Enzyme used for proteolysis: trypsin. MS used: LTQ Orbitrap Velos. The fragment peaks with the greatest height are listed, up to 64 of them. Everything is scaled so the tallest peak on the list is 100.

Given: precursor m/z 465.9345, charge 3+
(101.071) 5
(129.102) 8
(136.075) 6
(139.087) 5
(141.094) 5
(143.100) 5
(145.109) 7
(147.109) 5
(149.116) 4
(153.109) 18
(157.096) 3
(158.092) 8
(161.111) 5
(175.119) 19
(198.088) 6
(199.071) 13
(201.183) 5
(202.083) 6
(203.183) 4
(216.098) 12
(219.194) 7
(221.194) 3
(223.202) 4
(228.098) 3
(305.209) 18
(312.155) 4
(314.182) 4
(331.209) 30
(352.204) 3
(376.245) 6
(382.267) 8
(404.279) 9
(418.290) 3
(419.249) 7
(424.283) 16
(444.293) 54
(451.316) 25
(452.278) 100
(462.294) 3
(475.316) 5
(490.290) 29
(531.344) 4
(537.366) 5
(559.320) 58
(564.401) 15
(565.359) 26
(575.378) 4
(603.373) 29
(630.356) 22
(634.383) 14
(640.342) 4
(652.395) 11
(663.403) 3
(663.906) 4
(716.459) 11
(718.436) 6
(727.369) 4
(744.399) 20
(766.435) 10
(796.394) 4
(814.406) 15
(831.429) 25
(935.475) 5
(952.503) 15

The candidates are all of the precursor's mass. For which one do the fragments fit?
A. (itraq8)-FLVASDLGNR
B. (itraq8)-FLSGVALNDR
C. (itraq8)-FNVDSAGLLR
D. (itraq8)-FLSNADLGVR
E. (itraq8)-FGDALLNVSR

D. Matched b and y ions: 4 for A, 6 for B, 2 for C, 12 for D and 2 for E.

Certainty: 99%
What each peak is:
int(GV-CO) 129.102
int(GV) 157.096
y1-NH3+ 158.092
y1+ 175.119
int(SN) 202.083
y3-NH3+ 314.182
y3+ 331.209
a1+ 424.283
y4+ 444.293
b1+ 452.278
a2+ 537.366
y5+ 559.320
b2+ 565.359
y6+ 630.356
b3-H2O+ 634.383
b3+ 652.395
y7-NH3+ 727.369
y7+ 744.399
b4+ 766.435
y8-NH3+ 814.406
y8+ 831.429
b6-NH3+ 935.475
b6+ 952.503